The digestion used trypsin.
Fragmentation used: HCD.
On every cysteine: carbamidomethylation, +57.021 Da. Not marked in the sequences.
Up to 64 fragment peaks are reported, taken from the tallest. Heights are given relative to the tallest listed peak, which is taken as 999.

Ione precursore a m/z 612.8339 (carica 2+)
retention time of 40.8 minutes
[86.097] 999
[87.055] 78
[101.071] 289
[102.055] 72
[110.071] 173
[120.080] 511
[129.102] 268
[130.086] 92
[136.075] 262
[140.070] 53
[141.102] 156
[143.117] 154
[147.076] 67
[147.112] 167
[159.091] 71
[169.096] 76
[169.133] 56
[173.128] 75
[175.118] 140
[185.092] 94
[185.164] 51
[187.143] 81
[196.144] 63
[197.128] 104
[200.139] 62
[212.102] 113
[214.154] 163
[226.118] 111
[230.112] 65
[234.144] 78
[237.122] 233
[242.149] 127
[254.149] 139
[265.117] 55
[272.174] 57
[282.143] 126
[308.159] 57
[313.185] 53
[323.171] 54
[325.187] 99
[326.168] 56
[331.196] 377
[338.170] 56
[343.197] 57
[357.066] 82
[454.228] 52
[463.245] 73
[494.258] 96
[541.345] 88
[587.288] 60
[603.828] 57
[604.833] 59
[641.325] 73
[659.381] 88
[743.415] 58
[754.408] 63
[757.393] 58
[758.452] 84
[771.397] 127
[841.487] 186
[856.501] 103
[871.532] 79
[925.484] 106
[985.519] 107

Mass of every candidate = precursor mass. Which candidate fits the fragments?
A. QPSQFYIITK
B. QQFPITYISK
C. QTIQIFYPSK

Pick C, QTIQIFYPSK. b and y ions matched in the spectrum: 2 for A, 2 for B and 8 for C.

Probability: 99%
Fragment annotation: 86.10 (imm(L/I)), 101.07 (a1), 120.08 (imm(F)), 129.10 (y1-H2O), 130.09 (y1-NH3), 136.08 (imm(Y)), 147.11 (y1), 185.09 (internal PS), 212.10 (b2-H2O), 214.15 (internal IQ-CO), 230.11 (b2), 234.14 (y2), 242.15 (internal IQ), 313.19 (y3-H2O), 325.19 (b3-H2O), 326.17 (b3-NH3), 331.20 (y3), 343.20 (b3), 454.23 (b4-NH3), 494.26 (y4), 603.83 (p-H2O++), 641.33 (y5), 754.41 (y6)